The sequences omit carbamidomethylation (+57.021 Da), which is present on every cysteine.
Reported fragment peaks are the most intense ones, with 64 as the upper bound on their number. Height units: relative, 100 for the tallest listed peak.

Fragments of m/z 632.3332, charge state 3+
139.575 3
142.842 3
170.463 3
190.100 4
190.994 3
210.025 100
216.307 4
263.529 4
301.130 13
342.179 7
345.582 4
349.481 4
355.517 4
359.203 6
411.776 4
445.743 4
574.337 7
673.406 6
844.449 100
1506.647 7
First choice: YHM(ox)ATKPYTIVSSKPR 60%
Labelled peaks: 301.130 = b2, 574.337 = y5, 673.406 = y6

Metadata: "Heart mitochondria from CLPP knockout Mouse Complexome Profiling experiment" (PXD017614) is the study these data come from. The sample was obtained from Mus musculus. Experimental condition: material: heart mitochondria; extract: digitonin, BN-PAGE gel slices. The peptides come from proteins digested with trypsin. Instrument | Q Exactive. Note that fragments of known charge are reported as if singly charged.